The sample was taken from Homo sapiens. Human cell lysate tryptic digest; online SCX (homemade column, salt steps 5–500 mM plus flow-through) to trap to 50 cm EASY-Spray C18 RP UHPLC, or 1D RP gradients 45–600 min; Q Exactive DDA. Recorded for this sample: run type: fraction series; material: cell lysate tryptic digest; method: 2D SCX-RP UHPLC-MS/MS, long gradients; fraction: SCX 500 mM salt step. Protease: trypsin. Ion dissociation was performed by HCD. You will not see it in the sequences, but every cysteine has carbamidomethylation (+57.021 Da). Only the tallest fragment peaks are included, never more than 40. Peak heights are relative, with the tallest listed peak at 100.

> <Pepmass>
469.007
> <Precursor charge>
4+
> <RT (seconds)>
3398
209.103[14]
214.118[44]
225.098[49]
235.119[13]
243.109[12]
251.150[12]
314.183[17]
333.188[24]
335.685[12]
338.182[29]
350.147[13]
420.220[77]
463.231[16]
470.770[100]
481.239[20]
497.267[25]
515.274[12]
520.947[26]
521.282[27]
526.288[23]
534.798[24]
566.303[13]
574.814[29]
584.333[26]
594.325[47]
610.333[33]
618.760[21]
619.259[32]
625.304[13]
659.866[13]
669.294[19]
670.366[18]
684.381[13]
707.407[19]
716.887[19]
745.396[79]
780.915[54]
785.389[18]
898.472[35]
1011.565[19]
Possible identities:
* GGVVAGNVAHILDSNHGKK (99%)
Elemental formula: C80H133N27O25; Intensity explained: 43%; Cleavages seen: 11 of 18; Protein match: Superkiller complex protein 3 (SKIC3, Q6PGP7); Taxon: Homo sapiens; Measured neutral mass: 1871.999 Da
Assigned peaks: 745.396: y14 2+, 780.915: y15 2+, 214.118: b3, 898.472: y8, 610.333: y11 2+, 574.814: y10 2+, 521.282: y15 3+ isotope, 520.947: y15 3+, 497.267: y14 3+, 1011.565: y9, 716.887: y13 2+, 785.389: y7, 670.366: y6, 659.866: y12 2+, 566.303: y5-NH3, 335.685: y6 2+, 243.109: int(AGN)